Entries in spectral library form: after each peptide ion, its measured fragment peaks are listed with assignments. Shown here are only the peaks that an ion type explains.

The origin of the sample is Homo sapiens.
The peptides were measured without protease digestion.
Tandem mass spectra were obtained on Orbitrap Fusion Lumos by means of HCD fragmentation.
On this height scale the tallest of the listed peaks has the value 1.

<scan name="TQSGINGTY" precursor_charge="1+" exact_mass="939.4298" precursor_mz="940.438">
<x>216.10 228.13 230.11 255.11 258.14 265.12 273.12 283.13 317.15 322.14 356.16 357.14 372.19 374.17 386.20 436.18 459.26 469.24 487.25 583.28 584.27 693.32 694.30 922.43</x>
<abundance>0.118 0.127 1.000 0.190 0.280 0.154 0.339 0.122 0.197 0.113 0.506 0.176 0.287 0.568 0.116 0.351 0.426 0.254 0.213 0.138 0.157 0.197 0.136 0.126</abundance>
<assignment>"int QS" "int IN" "b2" "int QSG-H2O" "int SGI" "y2-H2O" "int QSG" "y2" "b3" "y3-H2O" "b4-H2O" "b4-NH3" "int SGIN" "b4" "int QSGI" "y4-H2O" "a5" "b5-H2O" "b5" "b6-H2O" "b6-NH3" "y7-H2O" "y7-NH3" "precursor-H2O"</assignment>
</scan>
Reliability: 0.99

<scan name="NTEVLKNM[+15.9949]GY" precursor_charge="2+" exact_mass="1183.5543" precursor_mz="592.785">
<x>136.08 182.08 188.10 198.09 216.10 327.13 345.14 500.18 628.28 741.36 840.43 969.47</x>
<abundance>0.583 0.415 0.642 0.256 1.000 0.301 0.384 0.254 0.649 0.963 0.891 0.597</abundance>
<assignment>"imm. Y" "y1" "a2" "b2-H2O" "b2" "b3-H2O" "b3" "y4" "y5" "y6" "y7" "y8"</assignment>
</scan>
Reliability: 0.99

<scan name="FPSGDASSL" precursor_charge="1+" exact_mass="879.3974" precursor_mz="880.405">
<x>120.08 217.13 224.10 242.11 245.13 260.09 331.12 332.16 357.14 428.18 486.20 504.21 515.21 547.25 557.24 575.24 634.28 644.27 662.28 733.34 862.40</x>
<abundance>0.350 0.647 0.144 0.250 0.432 0.151 0.243 0.206 1.000 0.612 0.289 0.728 0.197 0.666 0.155 0.427 0.149 0.227 0.237 0.777 0.269</abundance>
<assignment>"imm. F" "a2" "int PSG-H2O" "int PSG" "b2" "int SGD" "int SGDA" "b3" "int PSGD" "int PSGDA" "b5-H2O" "b5" "int PSGDAS" "a6" "b6-H2O" "b6" "a7" "b7-H2O" "b7" "y8" "precursor-H2O"</assignment>
</scan>
Reliability: 0.99